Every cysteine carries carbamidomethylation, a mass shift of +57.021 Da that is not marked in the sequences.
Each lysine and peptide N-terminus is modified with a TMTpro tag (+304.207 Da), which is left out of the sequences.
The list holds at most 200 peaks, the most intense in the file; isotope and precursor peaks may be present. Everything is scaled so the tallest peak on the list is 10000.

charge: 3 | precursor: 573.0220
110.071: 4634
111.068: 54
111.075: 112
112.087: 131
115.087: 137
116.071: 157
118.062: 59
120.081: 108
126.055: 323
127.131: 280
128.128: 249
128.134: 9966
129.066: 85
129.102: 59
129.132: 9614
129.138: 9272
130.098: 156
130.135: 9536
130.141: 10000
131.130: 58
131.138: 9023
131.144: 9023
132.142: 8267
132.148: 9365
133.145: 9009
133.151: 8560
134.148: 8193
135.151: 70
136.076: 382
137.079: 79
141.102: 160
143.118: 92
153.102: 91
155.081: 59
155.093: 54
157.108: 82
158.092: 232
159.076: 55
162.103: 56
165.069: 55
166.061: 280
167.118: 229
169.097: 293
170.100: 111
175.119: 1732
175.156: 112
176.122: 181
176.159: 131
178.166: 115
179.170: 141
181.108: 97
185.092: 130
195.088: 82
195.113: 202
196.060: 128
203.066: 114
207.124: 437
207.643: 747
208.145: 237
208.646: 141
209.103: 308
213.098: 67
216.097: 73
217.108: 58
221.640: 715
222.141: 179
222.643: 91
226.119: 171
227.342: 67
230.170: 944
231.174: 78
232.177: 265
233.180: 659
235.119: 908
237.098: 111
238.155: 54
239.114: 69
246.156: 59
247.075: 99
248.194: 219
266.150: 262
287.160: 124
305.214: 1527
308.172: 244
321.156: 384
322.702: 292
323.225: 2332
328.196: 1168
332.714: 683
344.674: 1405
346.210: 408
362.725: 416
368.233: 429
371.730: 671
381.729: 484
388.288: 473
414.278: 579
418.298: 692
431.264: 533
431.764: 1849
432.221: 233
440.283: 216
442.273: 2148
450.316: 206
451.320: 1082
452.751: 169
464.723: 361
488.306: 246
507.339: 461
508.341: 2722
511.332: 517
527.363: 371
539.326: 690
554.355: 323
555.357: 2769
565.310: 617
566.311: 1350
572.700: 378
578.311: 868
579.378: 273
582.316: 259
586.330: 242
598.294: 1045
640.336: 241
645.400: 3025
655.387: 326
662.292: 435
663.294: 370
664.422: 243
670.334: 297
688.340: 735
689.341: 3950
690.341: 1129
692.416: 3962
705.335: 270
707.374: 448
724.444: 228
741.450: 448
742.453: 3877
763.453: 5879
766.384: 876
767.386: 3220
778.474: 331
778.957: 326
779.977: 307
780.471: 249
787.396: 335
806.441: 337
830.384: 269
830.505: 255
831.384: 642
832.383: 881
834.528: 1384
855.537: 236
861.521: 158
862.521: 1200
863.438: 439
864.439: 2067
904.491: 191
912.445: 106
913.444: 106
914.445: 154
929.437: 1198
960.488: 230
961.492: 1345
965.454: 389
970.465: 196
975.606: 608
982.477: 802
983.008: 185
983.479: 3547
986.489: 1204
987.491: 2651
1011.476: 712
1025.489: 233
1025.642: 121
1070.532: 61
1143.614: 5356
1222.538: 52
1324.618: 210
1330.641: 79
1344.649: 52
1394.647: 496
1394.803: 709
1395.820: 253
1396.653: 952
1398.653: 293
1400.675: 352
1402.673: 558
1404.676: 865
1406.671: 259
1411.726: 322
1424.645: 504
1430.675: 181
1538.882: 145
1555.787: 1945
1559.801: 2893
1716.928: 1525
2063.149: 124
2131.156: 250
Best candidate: LHHAVIPHGK (almost certain)
Formula: C67[13C]14H131N19[15N]4O17
Monoisotopic mass: 1716.0444 Da
Mass error: -0.2 ppm
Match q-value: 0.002
Protein match: NADH dehydrogenase [ubiquinone] 1 alpha subcomplex subunit 9, mitochondrial (Ndufa9, Q5BK63)
Organism: Rattus norvegicus
Neutral mass: 1716.044 Da
Stretches of unproven order: none
Peak identities:
| m/z | ion |
|---|---|
| 451.320 | y1 |
| 508.341 | y2 |
| 645.400 | y3 |
| 742.453 | y4 |
| 371.730 | y4(2+) |
| 855.537 | y5 |
| 1025.642 | y7 |
| 418.298 | b1 |
| 555.357 | b2 |
| 692.416 | b3 |
| 763.453 | b4 |
| 862.521 | b5 |
| 431.764 | b5(2+) |
| 975.606 | b6 |
| 488.306 | b6(2+) |
| 724.444 | y4-H2O |
| 527.363 | a2 |
| 664.422 | a3 |
| 834.528 | a5 |
| 308.172 | internal HAV |
| 110.071 | immonium H |
| 305.214 | whole tag |
| 127.131 | reporter |
| 128.128 | reporter |
| 128.134 | reporter |
| 129.132 | reporter |
| 129.138 | reporter |
| 130.135 | reporter |
| 130.141 | reporter |
| 131.138 | reporter |
| 131.144 | reporter |
| 132.142 | reporter |
| 132.148 | reporter |
| 133.145 | reporter |
| 133.151 | reporter |
| 134.148 | reporter |
| 135.151 | reporter |
| 111.075 | immonium H isotope |

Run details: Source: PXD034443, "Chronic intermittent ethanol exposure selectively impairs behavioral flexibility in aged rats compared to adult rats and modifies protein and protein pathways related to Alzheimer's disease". The biological material was derived from Rattus norvegicus. Recorded for this sample: material: hippocampus; time: aged (70 weeks old at start); tmt mix: ethanol gavage and water gavage rats; fraction: 16. The protease used was trypsin. Instrument = Q Exactive HF.